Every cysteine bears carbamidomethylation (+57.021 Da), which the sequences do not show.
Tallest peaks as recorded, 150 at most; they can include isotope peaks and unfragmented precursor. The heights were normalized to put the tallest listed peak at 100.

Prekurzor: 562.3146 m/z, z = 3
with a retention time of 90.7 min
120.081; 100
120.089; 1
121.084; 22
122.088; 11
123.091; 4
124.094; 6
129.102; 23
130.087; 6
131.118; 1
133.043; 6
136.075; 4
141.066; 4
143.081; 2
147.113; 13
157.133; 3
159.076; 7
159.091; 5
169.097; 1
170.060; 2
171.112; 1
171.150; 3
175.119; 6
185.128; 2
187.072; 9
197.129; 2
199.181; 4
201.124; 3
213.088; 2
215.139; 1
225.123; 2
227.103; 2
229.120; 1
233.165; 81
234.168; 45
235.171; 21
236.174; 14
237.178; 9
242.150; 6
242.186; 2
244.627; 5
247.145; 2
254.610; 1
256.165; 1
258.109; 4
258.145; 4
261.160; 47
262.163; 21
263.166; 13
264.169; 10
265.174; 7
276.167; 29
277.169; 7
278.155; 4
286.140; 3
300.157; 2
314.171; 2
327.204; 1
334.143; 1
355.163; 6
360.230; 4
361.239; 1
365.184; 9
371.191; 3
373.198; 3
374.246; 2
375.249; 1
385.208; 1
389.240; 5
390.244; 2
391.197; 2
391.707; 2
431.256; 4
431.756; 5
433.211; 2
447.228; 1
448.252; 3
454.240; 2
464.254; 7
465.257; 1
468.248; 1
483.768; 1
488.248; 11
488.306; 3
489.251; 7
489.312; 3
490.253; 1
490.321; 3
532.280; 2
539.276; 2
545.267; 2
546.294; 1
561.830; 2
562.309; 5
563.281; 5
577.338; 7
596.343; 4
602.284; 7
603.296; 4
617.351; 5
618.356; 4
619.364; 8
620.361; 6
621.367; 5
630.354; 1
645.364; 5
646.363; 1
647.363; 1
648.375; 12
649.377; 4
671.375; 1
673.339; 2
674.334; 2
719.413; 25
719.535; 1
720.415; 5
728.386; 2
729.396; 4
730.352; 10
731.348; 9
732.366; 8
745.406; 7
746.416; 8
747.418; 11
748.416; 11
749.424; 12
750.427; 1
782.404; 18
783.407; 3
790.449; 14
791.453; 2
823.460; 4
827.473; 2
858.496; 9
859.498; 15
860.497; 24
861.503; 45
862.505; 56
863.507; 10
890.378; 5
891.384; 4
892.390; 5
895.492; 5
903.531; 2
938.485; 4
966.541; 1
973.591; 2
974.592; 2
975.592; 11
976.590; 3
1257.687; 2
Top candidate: GELKPEQLAAALVSMK
ID confidence: firm
Formula: C74H129N19O23S | Error: -0.6 ppm | Intensity explained: 16% | Cleavages seen: 12 of 15 | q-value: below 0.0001 | Taxon: Escherichia coli | Precursor neutral mass: 1683.922 Da
Fragment ions:
y1-H2O	129.102
y1-NH3	130.087
y1	147.113
a2	159.076
b2	187.072
y2	278.155
b3	300.157
y3	365.184
b7²⁺	391.707
y4-NH3	447.228
b8²⁺	448.252
y4	464.254
y4 13C	465.257
b9²⁺	483.768
b11-NH3²⁺	546.294
y5	577.338
y6	648.375
y6 13C	649.377
y7	719.413
y7 13C	720.415
b7	782.404
b7 13C	783.407
y8	790.449
y8 13C	791.453
b8	895.492
y9	903.531
y12	1257.687

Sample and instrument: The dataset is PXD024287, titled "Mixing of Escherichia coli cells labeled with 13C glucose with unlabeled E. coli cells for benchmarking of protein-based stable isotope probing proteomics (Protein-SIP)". The sample derives from Escherichia coli. Proteins were digested with trypsin. Mass spectrometer: Q Exactive Plus. Fragmentation method: HCD.